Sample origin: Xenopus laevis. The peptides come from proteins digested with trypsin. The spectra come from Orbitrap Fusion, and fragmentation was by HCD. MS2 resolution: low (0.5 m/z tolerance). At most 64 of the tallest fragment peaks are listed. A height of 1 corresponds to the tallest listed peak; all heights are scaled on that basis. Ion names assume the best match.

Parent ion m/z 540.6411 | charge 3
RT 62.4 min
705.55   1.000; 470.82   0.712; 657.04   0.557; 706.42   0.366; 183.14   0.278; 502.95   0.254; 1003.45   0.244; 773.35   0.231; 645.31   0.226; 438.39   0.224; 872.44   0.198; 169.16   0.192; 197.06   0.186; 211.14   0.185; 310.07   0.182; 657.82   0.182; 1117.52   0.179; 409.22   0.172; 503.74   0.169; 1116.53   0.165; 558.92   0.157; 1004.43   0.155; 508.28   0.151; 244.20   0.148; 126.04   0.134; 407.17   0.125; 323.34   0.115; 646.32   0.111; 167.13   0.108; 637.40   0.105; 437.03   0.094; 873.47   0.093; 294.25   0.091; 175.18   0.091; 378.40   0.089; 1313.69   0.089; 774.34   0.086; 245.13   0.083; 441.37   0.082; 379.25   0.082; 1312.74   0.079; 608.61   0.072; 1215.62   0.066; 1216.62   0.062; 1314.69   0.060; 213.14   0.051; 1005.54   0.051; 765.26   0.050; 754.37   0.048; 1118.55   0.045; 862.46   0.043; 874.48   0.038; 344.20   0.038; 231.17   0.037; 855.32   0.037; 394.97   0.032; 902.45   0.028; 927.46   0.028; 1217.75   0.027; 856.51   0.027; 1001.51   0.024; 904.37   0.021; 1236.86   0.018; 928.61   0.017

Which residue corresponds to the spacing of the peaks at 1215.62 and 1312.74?
The gap equals 97.12 and corresponds to proline (P), which has a residue mass of 97.05.

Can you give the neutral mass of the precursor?
The value is 1618.901 Da, the product of (m/z − 1.00728) and 3.

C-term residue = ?
Arginine, written R.

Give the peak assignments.
175.18 y1 +R; 409.22 y3 +SF; 508.28 y4 +V; 645.31 y5 +H; 323.34 y5^2; 773.35 y6 +Q; 872.44 y7 +V; 437.03 y7^2; 1003.45 y8 +M; 1116.53 y9 +I; 558.92 y9^2; 1215.62 y10 +V; 608.61 y10^2; 1312.74 y11 +P; 657.04 y11^2; 438.39 y11^3; 705.55 y12^2 +P; 470.82 y12^3; 754.37 y13^2 +P; 211.14 b2 +IP; 183.14 a2; 646.32 y5 iso1; 774.34 y6 iso1; 873.47 y7 iso1; 1004.43 y8 iso1; 1216.62 y10 iso1

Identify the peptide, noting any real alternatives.
1. IPPPVIMVQHVSFR (almost certain, 99%)

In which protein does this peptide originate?
ATP-binding cassette sub-family F member 2 (abcf2.S, A0A8J0SYL0), residues 386 to 399 (other genes whose proteins hold it: 2).

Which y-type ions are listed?
y1, y3, y4, y5, y6, y7, y8, y9, y10, y11, y12 and y13.